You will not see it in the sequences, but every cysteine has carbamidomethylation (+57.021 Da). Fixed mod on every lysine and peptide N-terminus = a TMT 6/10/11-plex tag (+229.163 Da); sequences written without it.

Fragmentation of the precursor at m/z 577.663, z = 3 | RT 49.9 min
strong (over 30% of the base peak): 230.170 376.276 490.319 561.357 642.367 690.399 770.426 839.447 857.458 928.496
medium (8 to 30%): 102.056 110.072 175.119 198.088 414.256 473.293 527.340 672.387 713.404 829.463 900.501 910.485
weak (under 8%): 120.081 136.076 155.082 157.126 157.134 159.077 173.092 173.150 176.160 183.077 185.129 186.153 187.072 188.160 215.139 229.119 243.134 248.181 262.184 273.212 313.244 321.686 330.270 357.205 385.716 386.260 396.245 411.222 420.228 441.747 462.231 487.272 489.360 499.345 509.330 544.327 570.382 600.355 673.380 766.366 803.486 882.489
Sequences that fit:
1) PSLDAGSAIEANK - 99%
PTMs: only the fixed ones; Formula: C69[13C]8H129N17[15N]2O25; Explained intensity: 82%; Bond coverage: 11 of 12; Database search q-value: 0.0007; Protein: Isoform 2 of Sarcalumenin (Srl, Q7TQ48-1); Location: 316-328; Order not fixed by the main ion series: P1-S2
Peak annotations: y1 (376.276); y2 (490.319); y3 (561.357); y4 (690.399); y5 (803.486); b2 (414.256); b3 (527.340); b4 (642.367); b5 (713.404); b6 (770.426); b7 (857.458); b8 (928.496); y2-NH3 (473.293); y3-NH3 (544.327); y4-H2O (672.387); y4-NH3 (673.380); b2-H2O (396.245); b3-H2O (509.330); b7-H2O (839.447); b8-H2O (910.485); a2 (386.260); a3 (499.345); a7 (829.463); a8 (900.501); internal-AI-CO (157.134); internal-SA (159.077); internal-AI (185.129); internal-DA (187.072); internal-IE-CO (215.139); internal-LD (229.119); internal-IE (243.134); imm E (102.056); intact tag (230.170)

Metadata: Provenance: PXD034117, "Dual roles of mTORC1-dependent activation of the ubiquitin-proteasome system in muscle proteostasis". Sample from Mus musculus. Sample conditions: material: skeletal muscle. Proteolysis: trypsin. Data were collected on Q Exactive HF.